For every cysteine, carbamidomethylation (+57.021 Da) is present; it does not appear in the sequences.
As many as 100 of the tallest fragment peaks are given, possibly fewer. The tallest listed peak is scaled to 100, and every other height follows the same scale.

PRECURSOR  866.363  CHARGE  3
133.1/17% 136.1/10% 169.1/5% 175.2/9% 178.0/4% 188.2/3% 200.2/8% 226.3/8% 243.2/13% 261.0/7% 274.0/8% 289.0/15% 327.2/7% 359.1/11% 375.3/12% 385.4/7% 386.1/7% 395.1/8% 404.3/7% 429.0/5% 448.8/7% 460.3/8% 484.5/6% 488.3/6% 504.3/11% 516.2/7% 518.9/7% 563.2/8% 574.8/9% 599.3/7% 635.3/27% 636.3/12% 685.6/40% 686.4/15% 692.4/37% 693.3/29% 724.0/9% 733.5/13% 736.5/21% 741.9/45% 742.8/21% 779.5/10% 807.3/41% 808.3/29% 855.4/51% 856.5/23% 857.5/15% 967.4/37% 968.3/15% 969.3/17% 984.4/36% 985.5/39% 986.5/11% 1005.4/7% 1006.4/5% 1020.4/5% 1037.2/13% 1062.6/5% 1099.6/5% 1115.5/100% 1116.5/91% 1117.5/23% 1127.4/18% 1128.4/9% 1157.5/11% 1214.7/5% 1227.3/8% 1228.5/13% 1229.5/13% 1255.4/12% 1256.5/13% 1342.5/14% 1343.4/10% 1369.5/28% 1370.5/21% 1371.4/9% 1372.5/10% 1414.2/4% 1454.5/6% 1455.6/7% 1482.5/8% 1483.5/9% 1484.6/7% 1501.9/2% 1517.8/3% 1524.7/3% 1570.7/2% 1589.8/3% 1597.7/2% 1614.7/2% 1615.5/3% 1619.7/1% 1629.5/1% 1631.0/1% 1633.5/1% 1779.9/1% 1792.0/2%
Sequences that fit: {"(+42.01)-RCEFTACCQNIMEYGMETVR": "80%", "other": "20%"}
Precursor neutral mass: 2596.067 Da
Peak annotations: y9 (1115.5); y7 (855.4); b11^2+ (741.9); b6 or b12^2+ (807.3); b10^2+ (685.6); y6 (692.4); b7 (967.4); y8 (984.4); b10 (1369.5); y5 or b4 (635.3); y7 isotope (856.5); b10 isotope (1370.5); b8 (1127.4); b7 isotope (968.3); y11 (1342.5); y10 (1228.5); y3 (375.3); b9 (1255.4); y4 (504.3); b2 (359.1); imm. Y (136.1); y11 isotope (1343.4); b8 isotope (1128.4); b11 isotope (1483.5); y1 (175.2); b11 (1482.5); y2 (274.0); a3 (460.3); b6^2+ (404.3); b3 (488.3); y3^2+ (188.2)

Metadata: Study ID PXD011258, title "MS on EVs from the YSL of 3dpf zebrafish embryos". The sample was taken from Danio rerio. Experimental condition: material: extracellular vesicles. The proteins had been digested by trypsin. The fragmentation method was HCD, and the measurements were made on LTQ Orbitrap. MS2 resolution: low (0.5 m/z tolerance).